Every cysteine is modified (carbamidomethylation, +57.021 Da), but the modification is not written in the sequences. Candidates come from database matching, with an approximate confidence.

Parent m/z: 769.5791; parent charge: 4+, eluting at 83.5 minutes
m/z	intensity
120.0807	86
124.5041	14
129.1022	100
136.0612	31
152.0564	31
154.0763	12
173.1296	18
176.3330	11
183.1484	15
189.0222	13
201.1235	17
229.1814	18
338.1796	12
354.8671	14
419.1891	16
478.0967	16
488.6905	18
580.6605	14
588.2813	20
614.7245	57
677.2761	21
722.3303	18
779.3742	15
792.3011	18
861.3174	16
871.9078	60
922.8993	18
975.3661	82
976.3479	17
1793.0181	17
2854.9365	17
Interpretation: TVKPVENKDDDDSIADFLNS[+79.9663]DEEEDR
Reliability: strong, 90%
Other contenders: nothing close
Modifications: phosphorylation on S20 | Molecular formula: C123H192N33O57P | Calculated mass: 3074.2877 Da | Protein match: Zinc finger HIT domain-containing protein 3 (ZNHIT3, Q15649) | Observed mass: 3074.287 Da
Ion assignments:
imm F 120.0807
a(2)+ 173.1296
b(2)+ 201.1235
y(3)+ 419.1891
y(5)+ 677.2761
b(13)++ 722.3303
y(6)+ 792.3011
y(7)-H3PO4+ 861.3174
b(16)++ 871.9078
y(16)++ 975.3661

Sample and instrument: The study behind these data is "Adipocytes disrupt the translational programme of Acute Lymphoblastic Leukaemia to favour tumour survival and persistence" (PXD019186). Source species: Homo sapiens. Conditions of this sample: strain: Nalm-6; material: leukaemia cells isolated from co-culture; health: acute lymphoblastic leukaemia; medium: RPMI 1640 with 10% FBS; extract: phosphopeptides (TiO2 enrichment). Digestion protease: trypsin. Acquisition details: instrument Q Exactive, fragmentation HCD.